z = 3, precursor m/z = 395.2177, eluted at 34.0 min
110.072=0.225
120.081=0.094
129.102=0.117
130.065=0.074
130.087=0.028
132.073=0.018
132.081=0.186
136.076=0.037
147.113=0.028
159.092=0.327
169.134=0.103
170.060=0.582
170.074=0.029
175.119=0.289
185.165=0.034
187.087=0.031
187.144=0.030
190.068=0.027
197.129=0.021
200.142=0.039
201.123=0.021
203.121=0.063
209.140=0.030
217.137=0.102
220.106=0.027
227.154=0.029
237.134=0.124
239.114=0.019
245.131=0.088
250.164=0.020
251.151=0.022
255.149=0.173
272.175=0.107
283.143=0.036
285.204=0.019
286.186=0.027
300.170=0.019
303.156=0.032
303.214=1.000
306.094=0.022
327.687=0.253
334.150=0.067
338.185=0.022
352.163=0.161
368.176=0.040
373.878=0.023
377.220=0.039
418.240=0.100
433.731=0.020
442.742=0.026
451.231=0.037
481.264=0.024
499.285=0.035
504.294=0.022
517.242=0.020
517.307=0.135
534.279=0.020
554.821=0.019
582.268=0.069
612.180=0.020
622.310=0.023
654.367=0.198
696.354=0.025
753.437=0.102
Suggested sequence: WLMVHVDKR
ID confidence: 99%
Elemental formula: C54H86N16O12S
Theoretical neutral mass: 1182.6332 Da
Bond coverage: 8 of 8
Protein: Ubiquitin carboxyl-terminal hydrolase 47 (USP47, Q96K76)
Species: Homo sapiens
Ion assignments:
110.072=0.225 <imm. H>
120.081=0.094 <?>
129.102=0.117 <?>
130.065=0.074 <?>
130.087=0.028 <?>
132.073=0.018 <?>
132.081=0.186 <?>
136.076=0.037 <?>
147.113=0.028 <?>
159.092=0.327 <imm. W>
169.134=0.103 <?>
170.060=0.582 <?>
170.074=0.029 <?>
175.119=0.289 <y(1)>
185.165=0.034 <?>
187.087=0.031 <?>
187.144=0.030 <?>
190.068=0.027 <?>
197.129=0.021 <?>
200.142=0.039 <?>
201.123=0.021 <?>
203.121=0.063 <?>
209.140=0.030 <internal-VH-CO>
217.137=0.102 <internal-LM-CO>
220.106=0.027 <?>
227.154=0.029 <?>
237.134=0.124 <internal-VH>
239.114=0.019 <?>
245.131=0.088 <internal-LM>
250.164=0.020 <?>
251.151=0.022 <?>
255.149=0.173 <?>
272.175=0.107 <a(2)>
283.143=0.036 <?>
285.204=0.019 <y(2)-H2O>
286.186=0.027 <y(2)-NH3>
300.170=0.019 <b(2)>
303.156=0.032 <?>
303.214=1.000 <y(2)>
306.094=0.022 <?>
327.687=0.253 <y(5) 2+>
334.150=0.067 <?>
338.185=0.022 <?>
352.163=0.161 <internal-HVD>
368.176=0.040 <internal-MVH>
373.878=0.023 <?>
377.220=0.039 <y(6) 2+>
418.240=0.100 <y(3)>
433.731=0.020 <y(7)-H2O 2+>
442.742=0.026 <y(7) 2+>
451.231=0.037 <internal-VHVD>
481.264=0.024 <?>
499.285=0.035 <y(8) 2+>
504.294=0.022 <?>
517.242=0.020 <?>
517.307=0.135 <y(4)>
534.279=0.020 <?>
554.821=0.019 <?>
582.268=0.069 <?>
612.180=0.020 <?>
622.310=0.023 <?>
654.367=0.198 <y(5)>
696.354=0.025 <?>
753.437=0.102 <y(6)>

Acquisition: Taxonomy: Homo sapiens. Protease used: trypsin. These are HCD spectra.